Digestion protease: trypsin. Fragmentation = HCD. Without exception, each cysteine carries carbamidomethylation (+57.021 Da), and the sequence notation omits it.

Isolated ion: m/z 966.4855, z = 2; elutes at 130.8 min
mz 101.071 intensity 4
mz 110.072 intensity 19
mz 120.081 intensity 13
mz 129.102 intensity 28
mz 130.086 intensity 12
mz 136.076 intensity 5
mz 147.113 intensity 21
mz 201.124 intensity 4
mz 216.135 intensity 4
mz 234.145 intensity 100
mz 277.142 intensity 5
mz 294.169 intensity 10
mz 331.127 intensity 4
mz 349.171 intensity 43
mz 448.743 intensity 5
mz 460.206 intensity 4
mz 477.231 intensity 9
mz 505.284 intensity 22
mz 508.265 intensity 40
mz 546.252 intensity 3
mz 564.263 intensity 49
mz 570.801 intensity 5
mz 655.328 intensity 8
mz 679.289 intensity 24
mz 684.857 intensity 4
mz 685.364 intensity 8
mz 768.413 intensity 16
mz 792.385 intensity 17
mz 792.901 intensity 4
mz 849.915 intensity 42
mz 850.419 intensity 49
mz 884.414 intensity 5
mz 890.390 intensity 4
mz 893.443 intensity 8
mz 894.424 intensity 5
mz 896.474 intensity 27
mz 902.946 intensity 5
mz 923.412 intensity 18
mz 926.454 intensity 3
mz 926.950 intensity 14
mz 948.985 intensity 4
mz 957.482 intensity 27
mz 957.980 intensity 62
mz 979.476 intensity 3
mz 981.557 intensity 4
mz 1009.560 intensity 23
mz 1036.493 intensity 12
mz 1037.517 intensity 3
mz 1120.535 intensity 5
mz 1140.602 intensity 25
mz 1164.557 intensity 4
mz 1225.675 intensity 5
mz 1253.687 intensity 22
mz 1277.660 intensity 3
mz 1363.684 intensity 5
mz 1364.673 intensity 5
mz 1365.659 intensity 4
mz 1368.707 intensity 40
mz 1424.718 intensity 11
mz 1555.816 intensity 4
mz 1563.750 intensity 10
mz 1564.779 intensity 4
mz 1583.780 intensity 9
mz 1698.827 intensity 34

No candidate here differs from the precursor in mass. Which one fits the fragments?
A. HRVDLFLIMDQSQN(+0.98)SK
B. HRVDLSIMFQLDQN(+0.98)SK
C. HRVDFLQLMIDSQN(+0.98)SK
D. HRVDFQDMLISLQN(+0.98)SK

C (HRVDFLQLMIDSQN(+0.98)SK).

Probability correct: 99%
Fragment matches:
imm. Q	101.071
imm. H	110.072
imm. F	120.081
y1-H2O	129.102
y1-NH3	130.086
y1	147.113
y2-H2O	216.135
y2	234.145
b2-NH3	277.142
b2	294.169
int. DSQ	331.127
y3	349.171
y4-NH3	460.206
y4	477.231
b8++	505.284
b4	508.265
y5-H2O	546.252
y5	564.263
b9++	570.801
b5	655.328
y6	679.289
b11++	684.857
b6	768.413
y7	792.385
b14++	849.915
b14++ isotope	850.419
b15-H2O++	884.414
b15++	893.443
b7	896.474
y8	923.412
prec-H2O++	957.482
prec-NH3++	957.980
a8	981.557
b8	1009.560
y9	1036.493
b9	1140.602
y10	1164.557
b10	1253.687
y11	1277.660
b11	1368.707
y12	1424.718
b13	1583.780
b14	1698.827